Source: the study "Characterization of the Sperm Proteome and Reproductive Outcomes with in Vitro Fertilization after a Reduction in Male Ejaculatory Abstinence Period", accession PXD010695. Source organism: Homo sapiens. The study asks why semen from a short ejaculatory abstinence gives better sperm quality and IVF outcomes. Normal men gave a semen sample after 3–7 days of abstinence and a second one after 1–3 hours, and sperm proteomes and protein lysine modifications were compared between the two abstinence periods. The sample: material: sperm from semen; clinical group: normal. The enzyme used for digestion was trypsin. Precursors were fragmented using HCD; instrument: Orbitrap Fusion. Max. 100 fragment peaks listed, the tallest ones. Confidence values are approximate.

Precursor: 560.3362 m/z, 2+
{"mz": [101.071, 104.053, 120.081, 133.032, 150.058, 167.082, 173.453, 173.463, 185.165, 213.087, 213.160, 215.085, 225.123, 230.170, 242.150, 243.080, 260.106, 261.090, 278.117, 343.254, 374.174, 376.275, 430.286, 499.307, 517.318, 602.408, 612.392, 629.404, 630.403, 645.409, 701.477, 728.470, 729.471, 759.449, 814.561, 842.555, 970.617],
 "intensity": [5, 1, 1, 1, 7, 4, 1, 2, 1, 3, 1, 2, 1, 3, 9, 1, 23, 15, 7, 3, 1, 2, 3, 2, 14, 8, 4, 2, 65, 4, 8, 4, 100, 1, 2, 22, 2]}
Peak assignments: 150.06 y1 +M | 278.12 y2 +Q | 343.25 b1 +[TMT6plex]-L | 430.29 b2 +S | 517.32 b3 +S | 630.40 b4 +L | 729.47 b5 +V | 842.56 b6 +I | 970.62 b7 +Q | 260.11 y2-H2O | 261.09 y2-NH3 | 374.17 y3-NH3 | 499.31 b3-H2O | 612.39 b4-H2O | 602.41 a4 | 701.48 a5 | 814.56 a6 | 185.17 int LV-CO | 213.16 int LV | 242.15 int IQ | 101.07 imm. Q | 104.05 imm. M | 230.17 intact tag
Best hit: [TMT6plex]-LSSLVIQM [99%]
Theoretical neutral mass: 1118.6572 Da
Explained intensity: 91%
Species: Homo sapiens
Order not shown by the fragments: none